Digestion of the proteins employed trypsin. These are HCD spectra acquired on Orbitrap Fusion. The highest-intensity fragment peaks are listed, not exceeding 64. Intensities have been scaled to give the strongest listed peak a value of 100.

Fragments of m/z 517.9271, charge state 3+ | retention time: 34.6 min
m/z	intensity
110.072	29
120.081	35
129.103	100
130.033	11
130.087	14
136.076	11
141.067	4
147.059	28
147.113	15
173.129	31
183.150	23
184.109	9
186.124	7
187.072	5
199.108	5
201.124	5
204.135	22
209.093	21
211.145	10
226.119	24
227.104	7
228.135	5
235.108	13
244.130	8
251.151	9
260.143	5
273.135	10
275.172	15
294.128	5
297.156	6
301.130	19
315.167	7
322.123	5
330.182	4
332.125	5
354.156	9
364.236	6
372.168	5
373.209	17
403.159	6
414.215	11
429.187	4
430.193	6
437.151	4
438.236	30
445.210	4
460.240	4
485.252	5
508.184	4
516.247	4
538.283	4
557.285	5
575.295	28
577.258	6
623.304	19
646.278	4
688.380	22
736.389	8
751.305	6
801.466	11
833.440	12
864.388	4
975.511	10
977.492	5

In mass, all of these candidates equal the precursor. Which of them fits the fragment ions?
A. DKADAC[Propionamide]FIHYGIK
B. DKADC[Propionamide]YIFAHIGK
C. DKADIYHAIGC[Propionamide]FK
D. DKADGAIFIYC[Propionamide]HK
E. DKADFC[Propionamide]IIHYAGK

Candidate E. Totals of matched b and y ions: 4 for A, 5 for B, 4 for C, 4 for D and 14 for E.

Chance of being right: 0.99
Peak assignments: 147.11 y1, 204.14 y2, 275.17 y3, 438.24 y4, 575.30 y5, 688.38 y6, 801.47 y7, 975.51 y8, 244.13 b2, 315.17 b3, 430.19 b4, 577.26 b5, 751.31 b6, 864.39 b7, 129.10 y1-18, 130.09 y1-17, 186.12 y2-18, 226.12 b2-18, 227.10 b2-17, 297.16 b3-18, 187.07 int AD, 235.11 int YA, 251.15 int IH, 273.14 int HY-28, 294.13 int FC[Propionamide]-28, 301.13 int HY, 322.12 int FC[Propionamide], 364.24 int IIH, 372.17 int HYA, 414.22 int IHY, 429.19 int HYAG, 437.15 int DFC[Propionamide], 485.25 int IHYA, 508.18 int ADFC[Propionamide], 538.28 int C[Propionamide]IIH, 110.07 imm. H, 120.08 imm. F, 136.08 imm. Y